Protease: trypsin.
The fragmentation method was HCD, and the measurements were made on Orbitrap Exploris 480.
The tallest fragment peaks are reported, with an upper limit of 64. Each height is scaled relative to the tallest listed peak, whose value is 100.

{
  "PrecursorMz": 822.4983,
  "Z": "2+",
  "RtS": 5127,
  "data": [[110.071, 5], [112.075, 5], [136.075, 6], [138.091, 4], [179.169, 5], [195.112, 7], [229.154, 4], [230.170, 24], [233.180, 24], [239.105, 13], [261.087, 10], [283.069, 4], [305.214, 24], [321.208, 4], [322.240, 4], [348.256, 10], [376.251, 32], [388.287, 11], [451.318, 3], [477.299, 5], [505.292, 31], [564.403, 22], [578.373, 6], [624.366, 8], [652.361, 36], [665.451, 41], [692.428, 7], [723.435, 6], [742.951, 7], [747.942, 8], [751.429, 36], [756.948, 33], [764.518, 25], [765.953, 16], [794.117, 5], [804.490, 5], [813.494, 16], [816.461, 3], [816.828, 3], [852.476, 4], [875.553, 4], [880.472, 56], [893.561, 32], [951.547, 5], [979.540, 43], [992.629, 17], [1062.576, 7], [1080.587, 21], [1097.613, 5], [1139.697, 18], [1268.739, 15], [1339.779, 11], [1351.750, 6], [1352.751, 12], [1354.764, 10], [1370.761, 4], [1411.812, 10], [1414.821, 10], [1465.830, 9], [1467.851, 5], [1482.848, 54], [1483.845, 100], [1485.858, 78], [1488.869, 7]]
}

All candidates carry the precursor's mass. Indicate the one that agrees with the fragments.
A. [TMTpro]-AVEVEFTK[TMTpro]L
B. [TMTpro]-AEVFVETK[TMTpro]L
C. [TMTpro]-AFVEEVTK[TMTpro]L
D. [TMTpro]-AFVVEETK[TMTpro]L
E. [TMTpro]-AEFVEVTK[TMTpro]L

E. For the b and y ions, the match counts are 7 for A, 11 for B, 11 for C, 7 for D and 15 for E.

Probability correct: 99%
Assignments: 564.40 -> y2 +K[TMTpro]L; 665.45 -> y3 +T; 764.52 -> y4 +V; 893.56 -> y5 +E; 992.63 -> y6 +V; 1139.70 -> y7 +F; 1268.74 -> y8 +E; 376.25 -> b1 +[TMTpro]-A; 505.29 -> b2 +E; 652.36 -> b3 +F; 751.43 -> b4 +V; 880.47 -> b5 +E; 979.54 -> b6 +V; 1080.59 -> b7 +T; 756.95 -> b8++ +K[TMTpro]; 875.55 -> y5-H2O; 1062.58 -> b7-H2O; 747.94 -> b8-H2O++; 348.26 -> a1; 477.30 -> a2; 624.37 -> a3; 723.44 -> a4; 852.48 -> a5; 951.55 -> a6; 813.49 -> precursor-H2O++; 305.21 -> whole tag